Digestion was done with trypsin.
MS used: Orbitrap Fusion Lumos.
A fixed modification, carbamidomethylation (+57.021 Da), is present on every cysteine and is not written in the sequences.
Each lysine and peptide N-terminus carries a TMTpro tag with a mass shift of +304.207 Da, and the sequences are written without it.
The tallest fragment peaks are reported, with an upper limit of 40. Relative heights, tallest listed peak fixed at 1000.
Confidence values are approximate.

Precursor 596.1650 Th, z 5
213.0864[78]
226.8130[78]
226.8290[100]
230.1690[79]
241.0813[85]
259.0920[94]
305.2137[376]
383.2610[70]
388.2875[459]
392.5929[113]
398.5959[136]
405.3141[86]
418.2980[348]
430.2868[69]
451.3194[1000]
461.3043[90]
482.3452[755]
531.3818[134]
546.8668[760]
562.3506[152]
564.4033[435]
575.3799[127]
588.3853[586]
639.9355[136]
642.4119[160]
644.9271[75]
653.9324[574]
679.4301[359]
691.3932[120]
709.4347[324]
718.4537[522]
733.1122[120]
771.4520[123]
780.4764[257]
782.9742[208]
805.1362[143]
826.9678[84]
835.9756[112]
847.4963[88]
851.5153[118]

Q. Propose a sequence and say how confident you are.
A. LLKETLEEEKATDIK (prob. 0.99)

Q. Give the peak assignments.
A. y1 = 451.3194, b4++ = 546.8668, b3++ = 482.3452, b5-H2O++ = 588.3853, b6++ = 653.9324, b7++ = 718.4537, y2 = 564.4033, intact tag = 305.2137, y3 = 679.4301, b1 = 418.2980, b10+++ = 709.4347, y4 = 780.4764, b8++ = 782.9742, y6++ = 642.4119, internal KE = 562.3506, b13+++ = 805.1362, b2 = 531.3818, y8++ = 771.4520, b11+++ = 733.1122, internal EEK = 691.3932, y5 = 851.5153, y9++ = 835.9756, internal EE = 259.0920, b9++ = 847.4963, internal EE-H2O = 241.0813, y9-H2O++ = 826.9678, b6-H2O++ = 644.9271

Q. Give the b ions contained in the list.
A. b1, b2, b3, b4, b6, b7, b8, b9, b10, b11 and b13.

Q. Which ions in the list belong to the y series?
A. y1, y2, y3, y4, y5, y6, y8 and y9.

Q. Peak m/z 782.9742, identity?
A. m/z 782.9742 is due to b8++, that is, the first 8 residues (LLKETLEE), charge 2+.

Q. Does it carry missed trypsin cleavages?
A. n = 2; after K3 and K10.